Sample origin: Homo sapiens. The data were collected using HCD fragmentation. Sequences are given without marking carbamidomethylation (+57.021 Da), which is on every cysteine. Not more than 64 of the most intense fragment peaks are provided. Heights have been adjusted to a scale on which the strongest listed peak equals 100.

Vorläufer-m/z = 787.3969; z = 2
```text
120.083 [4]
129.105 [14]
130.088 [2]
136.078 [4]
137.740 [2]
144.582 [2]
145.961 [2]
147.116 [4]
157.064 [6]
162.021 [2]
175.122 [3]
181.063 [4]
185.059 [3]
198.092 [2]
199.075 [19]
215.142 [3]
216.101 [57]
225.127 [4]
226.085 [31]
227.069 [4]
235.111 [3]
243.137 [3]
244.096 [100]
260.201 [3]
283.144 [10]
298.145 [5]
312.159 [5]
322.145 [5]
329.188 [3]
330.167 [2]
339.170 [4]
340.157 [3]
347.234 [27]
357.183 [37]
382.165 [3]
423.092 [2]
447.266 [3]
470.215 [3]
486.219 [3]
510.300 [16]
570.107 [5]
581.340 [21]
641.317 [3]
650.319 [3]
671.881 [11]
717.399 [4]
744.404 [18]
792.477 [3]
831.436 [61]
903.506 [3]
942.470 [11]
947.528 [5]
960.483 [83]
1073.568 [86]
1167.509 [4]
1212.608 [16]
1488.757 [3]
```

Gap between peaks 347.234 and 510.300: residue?
The gap comes to 163.066. The residue that fits is tyrosine (Y), residue mass 163.063.

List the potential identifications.
TRNELESYAYSLK
Estimated confidence: 0.99

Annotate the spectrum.
147.116  y1
260.201  y2
347.234  y3
510.300  y4
581.340  y5
744.404  y6
831.436  y7
960.483  y8
1073.568  y9
129.105  y1-H2O
130.088  y1-NH3
942.470  y8-H2O
650.319  y11-NH3^2
215.142  EL-CO internal
216.101  NE-CO internal
225.127  EL-H2O internal
226.085  NE-H2O internal
235.111  YA internal
243.137  EL internal
244.096  NE internal
322.145  SYA internal
339.170  NEL-H2O internal
357.183  NEL internal
136.078  imm(Y)

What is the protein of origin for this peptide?
Endoplasmic reticulum chaperone BiP (HSPA5, P11021), residues 561 to 573.

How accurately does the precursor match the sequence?
The theoretical value, m/z 787.3965, yields a relative error of +0.5 ppm.